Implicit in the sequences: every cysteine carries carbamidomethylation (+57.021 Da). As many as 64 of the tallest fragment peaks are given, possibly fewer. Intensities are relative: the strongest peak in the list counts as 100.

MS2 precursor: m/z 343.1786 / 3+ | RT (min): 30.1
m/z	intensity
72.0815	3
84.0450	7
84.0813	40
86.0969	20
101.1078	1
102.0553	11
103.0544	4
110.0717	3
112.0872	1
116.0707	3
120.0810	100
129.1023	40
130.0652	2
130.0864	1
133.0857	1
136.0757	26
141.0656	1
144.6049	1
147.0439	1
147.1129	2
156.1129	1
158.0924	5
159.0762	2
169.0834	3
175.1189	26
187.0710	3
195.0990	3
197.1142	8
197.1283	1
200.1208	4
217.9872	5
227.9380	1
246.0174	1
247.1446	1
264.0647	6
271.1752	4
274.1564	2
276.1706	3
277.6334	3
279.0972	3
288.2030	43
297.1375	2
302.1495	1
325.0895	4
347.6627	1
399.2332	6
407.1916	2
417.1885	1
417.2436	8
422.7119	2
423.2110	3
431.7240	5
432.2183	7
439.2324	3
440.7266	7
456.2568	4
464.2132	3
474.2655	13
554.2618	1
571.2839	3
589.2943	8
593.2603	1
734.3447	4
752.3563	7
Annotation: 175.1189 -> y1 +R, 288.2030 -> y2 +I, 144.6049 -> y2++, 417.2436 -> y3 +E, 474.2655 -> y4 +G, 589.2943 -> y5 +D, 752.3563 -> y6 +Y, 440.7266 -> y7++ +K, 276.1706 -> b2 +FK, 439.2324 -> b3 +Y, 554.2618 -> b4 +D, 277.6334 -> b4++, 158.0924 -> y1-NH3, 271.1752 -> y2-NH3, 399.2332 -> y3-H2O, 200.1208 -> y3-H2O++, 456.2568 -> y4-H2O, 571.2839 -> y5-H2O, 734.3447 -> y6-H2O, 431.7240 -> y7-H2O++, 432.2183 -> y7-NH3++, 297.1375 -> b5-H2O++, 159.0762 -> int GE-CO, 187.0710 -> int GE, 279.0972 -> int YD, 407.1916 -> int KYD, 464.2132 -> int KYDG, 84.0450 -> imm E-H2O, 84.0813 -> imm K-NH3, 86.0969 -> imm L/I, 101.1078 -> imm K, 102.0553 -> imm E, 112.0872 -> imm R-NH3, 120.0810 -> imm F, 136.0757 -> imm Y
Assignment: FKYDGEIR, probability 0.99
Elemental formula: C47H70N12O14 | Explained intensity: 78% | Bonds covered: 7 of 7 | From protein: FYN-binding protein 1 (FYB1, O15117) | Species: Homo sapiens | Observed mass: 1026.514 Da | Order not shown by the fragments: none

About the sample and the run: Species sampled: Homo sapiens. Sample conditions: material: peripheral blood mononuclear cell nuclear extract; treatment: none (nuclear proteome); extract: nuclear extract, FASP digest; method: label-free, SAX fractionation; fraction: SAX pH 4. Enzyme used for proteolysis: trypsin. Fragmentation was carried out by HCD.